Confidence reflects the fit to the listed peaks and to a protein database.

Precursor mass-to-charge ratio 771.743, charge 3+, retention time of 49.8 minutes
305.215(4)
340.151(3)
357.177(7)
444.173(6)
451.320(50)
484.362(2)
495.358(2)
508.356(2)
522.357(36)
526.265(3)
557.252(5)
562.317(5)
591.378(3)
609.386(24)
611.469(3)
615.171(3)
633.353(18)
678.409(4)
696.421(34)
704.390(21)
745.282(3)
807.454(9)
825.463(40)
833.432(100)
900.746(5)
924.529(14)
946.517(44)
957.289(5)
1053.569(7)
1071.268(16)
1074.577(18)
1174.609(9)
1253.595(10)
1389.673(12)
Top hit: (tmtpro)-AGEAAELQDAEVESSAK(tmtpro)
Confidence in the match: high
Elemental formula: C85[13C]14H163N21[15N]4O37; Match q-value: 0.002; Source protein: Opioid growth factor receptor (OGFR, Q9NZT2); Protein positions: 657-673
Interpreted peaks:
* 833.432 = b6
* 451.320 = y1
* 946.517 = b7
* 825.463 = y5
* 522.357 = y2
* 696.421 = y4
* 609.386 = y3
* 704.390 = b5
* 1074.577 = b8
* 633.353 = b4
* 924.529 = y6
* 1389.673 = b11
* 807.454 = y5-H2O
* 357.177 = internal-LQD
* 1053.569 = y7
* 444.173 = internal-QDAE
* 562.317 = b3
* 305.215 = intact tag
* 678.409 = y4-H2O
* 591.378 = y3-H2O

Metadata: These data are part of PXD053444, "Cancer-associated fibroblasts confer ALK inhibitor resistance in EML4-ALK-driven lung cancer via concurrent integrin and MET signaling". The sample analysed here came from Homo sapiens. Experimental condition: run type: fraction series; extract: whole proteome (no phospho-enrichment); tmt channels: vehicle (DMSO) or ALK inhibitor (AL1), monoculture or coculture with fibroblasts, 4 replicates each; fraction: 02. Enzyme used for proteolysis: trypsin. Instrument for these spectra: Q Exactive.